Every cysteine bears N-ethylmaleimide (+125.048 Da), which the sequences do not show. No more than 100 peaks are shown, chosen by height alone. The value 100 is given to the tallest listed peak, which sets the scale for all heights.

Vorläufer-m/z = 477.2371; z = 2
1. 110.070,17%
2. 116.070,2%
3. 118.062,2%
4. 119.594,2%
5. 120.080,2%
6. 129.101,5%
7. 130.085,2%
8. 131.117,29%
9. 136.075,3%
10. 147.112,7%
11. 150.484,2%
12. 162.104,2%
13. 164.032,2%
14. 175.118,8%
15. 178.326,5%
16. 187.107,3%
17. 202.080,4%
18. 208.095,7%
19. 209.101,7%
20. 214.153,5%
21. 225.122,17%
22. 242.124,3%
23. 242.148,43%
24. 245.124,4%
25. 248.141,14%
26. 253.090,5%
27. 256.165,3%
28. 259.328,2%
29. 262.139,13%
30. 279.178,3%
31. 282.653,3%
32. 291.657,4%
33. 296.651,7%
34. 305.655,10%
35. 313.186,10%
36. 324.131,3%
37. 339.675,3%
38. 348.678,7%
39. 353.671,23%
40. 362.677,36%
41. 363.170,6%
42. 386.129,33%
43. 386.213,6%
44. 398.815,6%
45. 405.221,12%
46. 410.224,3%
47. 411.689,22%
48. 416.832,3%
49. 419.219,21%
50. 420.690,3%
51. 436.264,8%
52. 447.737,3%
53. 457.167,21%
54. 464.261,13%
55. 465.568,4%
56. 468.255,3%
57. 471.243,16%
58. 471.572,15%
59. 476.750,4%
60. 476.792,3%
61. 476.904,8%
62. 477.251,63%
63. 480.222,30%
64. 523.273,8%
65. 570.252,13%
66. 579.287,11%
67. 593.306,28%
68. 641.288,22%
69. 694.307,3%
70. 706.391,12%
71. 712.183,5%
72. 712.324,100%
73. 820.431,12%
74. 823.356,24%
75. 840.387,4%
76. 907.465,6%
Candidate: LQAALAHDD, secure, 99%
Calculated monoisotopic mass: 952.4614 Da
Bond coverage: 7 of 8
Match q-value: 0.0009
Taxon: Rhodotorula toruloides
Neutral mass: 952.460 Da
Residues the ladder does not order: H7-D8
Peak labels: 386.129 [y(3)]; 457.167 [y(4)]; 570.252 [y(5)]; 641.288 [y(6)]; 712.324 [y(7)]; 840.387 [y(8)]; 242.148 [b(2)]; 313.186 [b(3)]; 820.431 [b(8)]; 694.307 [y(7)-H2O]; 823.356 [y(8)-NH3]; 411.689 [y(8)-H2O++]; 225.122 [b(2)-NH3]; 214.153 [a(2)]; 209.101 [int(AH)]; 253.090 [int(HD)]; 256.165 [int(AAL)]; 324.131 [int(AHD)]; 110.070 [immonium H]

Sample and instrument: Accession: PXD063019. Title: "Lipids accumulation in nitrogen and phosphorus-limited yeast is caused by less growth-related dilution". Species listed for the study: Yarrowia lipolytica and Rhodotorula toruloides. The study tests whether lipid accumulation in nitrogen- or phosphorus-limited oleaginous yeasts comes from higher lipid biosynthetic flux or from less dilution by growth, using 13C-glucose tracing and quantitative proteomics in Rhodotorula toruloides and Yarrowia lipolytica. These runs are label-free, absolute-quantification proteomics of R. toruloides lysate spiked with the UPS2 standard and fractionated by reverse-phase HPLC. Recorded for this sample: strain: IFO0880; material: cells; method: label-free data-dependent acquisition, Orbitrap Fusion Lumos. Peptides were produced with trypsin as the protease. Which fragmentation method? HCD.